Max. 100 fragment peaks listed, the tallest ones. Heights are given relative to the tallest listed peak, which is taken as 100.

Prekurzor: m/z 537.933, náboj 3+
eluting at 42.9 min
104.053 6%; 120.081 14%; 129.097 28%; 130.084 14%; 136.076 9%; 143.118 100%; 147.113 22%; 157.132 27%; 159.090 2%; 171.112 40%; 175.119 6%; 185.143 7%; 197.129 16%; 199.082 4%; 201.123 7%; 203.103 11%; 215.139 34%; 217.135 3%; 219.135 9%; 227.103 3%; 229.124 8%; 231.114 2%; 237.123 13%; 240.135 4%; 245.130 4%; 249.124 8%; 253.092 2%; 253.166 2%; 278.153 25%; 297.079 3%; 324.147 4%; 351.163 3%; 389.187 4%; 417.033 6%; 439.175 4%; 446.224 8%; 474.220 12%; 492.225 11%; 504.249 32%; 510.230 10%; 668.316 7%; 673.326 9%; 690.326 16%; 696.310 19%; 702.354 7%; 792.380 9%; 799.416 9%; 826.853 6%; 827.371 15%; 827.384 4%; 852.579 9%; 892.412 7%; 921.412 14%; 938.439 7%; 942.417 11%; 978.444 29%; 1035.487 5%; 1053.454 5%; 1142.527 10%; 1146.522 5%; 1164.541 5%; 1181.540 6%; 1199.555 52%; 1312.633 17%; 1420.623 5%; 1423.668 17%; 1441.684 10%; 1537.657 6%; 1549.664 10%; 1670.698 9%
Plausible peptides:
1. AVEIGSLDHWPEMK	high
Modified residues: none; Elemental formula: C72H110N18O22S; Monoisotopic mass: 1610.7763 Da; Share of listed intensity explained: 47%; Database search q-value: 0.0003; Stretches of unproven order: A1-V2, S6-L7, P11-E12
Peak assignments: 104.053 Imm-M, 130.084 y1-NH3, 143.118 a2, 147.113 y1, 159.090 Imm-W, 171.112 b2, 201.123 internal-SL, 227.103 internal-PE, 253.092 internal-DH, 278.153 y2, 324.147 internal-HW, 389.187 y3-H2O, 439.175 internal-DHW, 504.249 y4, 690.326 y5, 827.384 y6, 942.417 y7, 1142.527 y9, 1181.540 y10-H2O, 1199.555 y10, 1312.633 y11, 1423.668 y12-H2O, 1441.684 y12

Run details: The peptides come from proteins digested with trypsin.